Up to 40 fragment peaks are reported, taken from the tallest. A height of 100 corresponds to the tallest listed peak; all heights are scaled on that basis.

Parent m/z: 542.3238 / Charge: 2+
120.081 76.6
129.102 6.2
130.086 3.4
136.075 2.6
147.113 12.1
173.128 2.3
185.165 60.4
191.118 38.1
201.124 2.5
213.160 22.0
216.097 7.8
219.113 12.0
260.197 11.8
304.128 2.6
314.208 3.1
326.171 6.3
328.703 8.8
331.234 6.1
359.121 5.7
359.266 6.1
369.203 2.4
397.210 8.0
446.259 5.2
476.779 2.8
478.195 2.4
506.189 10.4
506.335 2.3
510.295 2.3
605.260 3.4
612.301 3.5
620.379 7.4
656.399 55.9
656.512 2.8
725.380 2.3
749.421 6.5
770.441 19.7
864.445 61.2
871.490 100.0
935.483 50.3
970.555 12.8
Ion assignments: {"871.490": "y8", "185.165": "a2", "656.399": "y6", "213.160": "b2", "770.441": "y7", "970.555": "y9", "147.113": "y1", "260.197": "y2", "328.703": "y6++", "397.210": "int(PIDA)", "216.097": "int(TN)", "620.379": "b6-H2O", "326.171": "int(PID)", "129.102": "y1-H2O", "331.234": "y3", "446.259": "y4", "130.086": "y1-NH3", "314.208": "b3", "476.779": "y9-H2O++", "201.124": "int(VT)", "173.128": "int(VT-CO)", "510.295": "int(PIDAL)"}
Assignment: IVTNPIDALK (confidence 99%)
Formula: C49H86N12O15
Matched intensity: 56%
Bond coverage: 8 of 9
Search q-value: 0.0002
Species: Trichoplusia ni
Order not fixed by the main ion series: P5-I6

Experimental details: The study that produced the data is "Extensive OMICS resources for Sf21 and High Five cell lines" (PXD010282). Species listed for the study: Spodoptera frugiperda and Trichoplusia ni. The protein sample was treated with trypsin for digestion. Peaks come from MaxQuant's processed lists, in which most multiply charged fragments are given as 1+.